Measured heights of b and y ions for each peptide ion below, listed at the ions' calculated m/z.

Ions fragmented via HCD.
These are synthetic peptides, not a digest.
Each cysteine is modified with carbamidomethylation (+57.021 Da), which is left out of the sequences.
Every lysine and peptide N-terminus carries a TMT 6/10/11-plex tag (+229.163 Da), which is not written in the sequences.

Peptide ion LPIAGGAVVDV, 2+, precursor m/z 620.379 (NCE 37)
  118.086: 4.0 y1
  233.113: 19.0 y2
  332.182: 2.0 y3
  343.254: 23.0 b1
  440.307: 2.0 b2
  553.391: 17.0 b3
  624.428: 10.0 b4
  681.450: 4.0 b5
  738.471: 50.0 b6
  809.508: 100.0 b7
  908.577: 30.0 b8
  1007.645: 2.0 b9
  1122.672: 2.0 b10

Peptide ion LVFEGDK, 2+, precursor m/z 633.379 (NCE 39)
  343.254: 100.0 b1
  376.276: 92.0 y1
  442.323: 59.0 b2
  491.303: 6.0 y2
  548.324: 34.0 y3
  589.391: 17.0 b3
  677.367: 17.0 y4
  718.434: 17.0 b4
  775.455: 3.0 b5
  824.435: 31.0 y5
  890.482: 19.0 b6
  923.504: 25.0 y6

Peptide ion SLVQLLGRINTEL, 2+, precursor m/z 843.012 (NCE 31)
  132.102: 1.0 y1
  261.145: 3.0 y2
  317.202: 29.0 b1
  362.192: 4.0 y3
  430.286: 40.0 b2
  476.235: 3.0 y4
  529.355: 45.0 b3
  548.856: 23.0 b8++
  605.398: 8.0 b9++
  657.413: 33.0 b4
  662.419: 18.0 b10++
  712.943: 19.0 b11++
  745.420: 4.0 y6
  770.497: 35.0 b5
  777.464: 100.0 b12++
  802.442: 30.0 y7
  883.581: 25.0 b6
  915.526: 23.0 y8
  940.603: 5.0 b7
  1028.610: 16.0 y9
  1096.704: 3.0 b8
  1156.668: 27.0 y10
  1209.788: 2.0 b9
  1255.737: 20.0 y11
  1323.831: 3.0 b10
  1368.821: 12.0 y12

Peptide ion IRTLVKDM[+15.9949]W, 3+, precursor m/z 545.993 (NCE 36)
  205.097: 100.0 y1
  250.181: 33.3 b2++
  300.705: 11.1 b3++
  343.254: 44.4 b1
  352.133: 11.1 y2
  357.247: 11.1 b4++
  406.781: 11.1 b5++
  585.410: 22.2 b6++
  642.924: 77.8 b7++
  812.556: 22.2 b5
  824.417: 11.1 y4

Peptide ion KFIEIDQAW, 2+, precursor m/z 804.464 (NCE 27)
  205.097: 6.0 y1
  276.134: 8.0 y2
  404.193: 2.0 y3
  488.815: 14.0 b4++
  545.357: 11.0 b5++
  587.428: 3.0 b1
  602.871: 78.0 b6++
  666.900: 74.0 b7++
  702.419: 100.0 b8++
  734.497: 1.0 b2
  847.581: 2.0 b3
  976.623: 3.0 b4
  1089.707: 2.0 b5
  1204.734: 3.0 b6
  1332.793: 1.0 b7

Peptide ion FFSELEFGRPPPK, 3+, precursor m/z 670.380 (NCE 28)
  285.694: 6.0 y3++
  334.221: 32.0 y4++
  376.276: 5.0 y1
  377.239: 13.0 b1
  412.271: 2.0 y5++
  440.782: 2.0 y6++
  473.328: 11.0 y2
  514.316: 59.0 y7++
  524.307: 4.0 b2
  570.381: 12.0 y3
  578.837: 2.0 y8++
  611.339: 1.0 b3
  635.379: 29.0 y9++
  667.434: 61.0 y4
  671.853: 100.0 b9++
  699.901: 2.0 y10++
  720.380: 2.0 b10++
  740.382: 11.0 b4
  743.417: 5.0 y11++
  816.951: 9.0 y12++
  853.466: 3.0 b5
  982.508: 13.0 b6
  1129.577: 1.0 b7
  1186.598: 1.0 b8

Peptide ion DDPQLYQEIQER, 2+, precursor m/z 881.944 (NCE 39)
  175.119: 23.0 y1
  304.162: 5.0 y2
  345.197: 32.0 b1
  432.220: 7.0 y3
  460.224: 100.0 b2
  545.304: 15.0 y4
  557.277: 2.0 b3
  674.347: 4.0 y5
  685.335: 25.0 b4
  798.419: 20.0 b5
  802.405: 4.0 y6
  961.483: 7.0 b6
  965.469: 10.0 y7
  1078.553: 5.0 y8
  1089.541: 5.0 b7
  1218.584: 6.0 b8
  1303.664: 55.0 y10
  1418.691: 4.0 y11

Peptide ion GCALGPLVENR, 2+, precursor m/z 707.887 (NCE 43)
  175.119: 47.0 y1
  287.192: 17.0 b1
  289.162: 59.0 y2
  418.204: 7.0 y3
  447.222: 44.0 b2
  517.273: 10.0 y4
  518.259: 60.0 b3
  630.357: 5.0 y5
  631.344: 41.0 b4
  688.365: 100.0 b5
  727.410: 10.0 y6
  784.431: 16.0 y7
  785.418: 10.0 b6
  897.515: 8.0 y8
  898.502: 24.0 b7
  968.552: 7.0 y9
  997.570: 4.0 b8
  1126.613: 1.0 b9
  1128.583: 4.0 y10
  1240.656: 4.0 b10